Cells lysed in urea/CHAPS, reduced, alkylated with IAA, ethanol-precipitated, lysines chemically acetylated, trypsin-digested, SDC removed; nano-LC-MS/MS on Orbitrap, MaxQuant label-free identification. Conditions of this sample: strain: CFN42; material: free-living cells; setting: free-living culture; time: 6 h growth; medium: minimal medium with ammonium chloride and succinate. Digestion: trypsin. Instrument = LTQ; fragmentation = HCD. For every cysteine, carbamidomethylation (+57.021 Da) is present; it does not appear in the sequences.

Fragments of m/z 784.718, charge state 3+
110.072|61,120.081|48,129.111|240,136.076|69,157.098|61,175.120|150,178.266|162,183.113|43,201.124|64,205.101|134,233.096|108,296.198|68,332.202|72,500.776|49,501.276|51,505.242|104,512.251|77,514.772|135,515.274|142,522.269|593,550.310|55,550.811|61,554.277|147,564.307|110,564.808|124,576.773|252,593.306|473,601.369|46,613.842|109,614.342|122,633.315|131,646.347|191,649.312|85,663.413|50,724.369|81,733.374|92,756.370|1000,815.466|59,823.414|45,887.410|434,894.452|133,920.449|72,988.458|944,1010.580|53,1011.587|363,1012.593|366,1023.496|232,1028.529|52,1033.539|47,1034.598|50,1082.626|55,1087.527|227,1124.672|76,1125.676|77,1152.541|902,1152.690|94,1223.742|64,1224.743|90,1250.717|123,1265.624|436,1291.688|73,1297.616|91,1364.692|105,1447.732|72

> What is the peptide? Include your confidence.
TMALHPTAAEELVTMYAPSYR (confident)

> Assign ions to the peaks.
756.370 is y6+, 988.458 is y8+, 1152.541 is b11+, 522.269 is y4+, 593.306 is y5+, 1265.624 is b12+, 887.410 is y7+, 576.773 is b11++, 1023.496 is b10+, 1087.527 is y9+, 175.120 is y1+, 554.277 is b5+, 205.101 is a2+, 894.452 is b9+, 633.315 is b12++, 233.096 is b2+, 1364.692 is b13+, 505.242 is y4-NH3+, 733.374 is b14++, 724.369 is b14-H2O++, 512.251 is b10++, 1447.732 is b14-H2O+, 136.076 is imm(Y), 201.124 is int VT, 110.072 is imm(H), 823.414 is b8+, 183.113 is int VT-H2O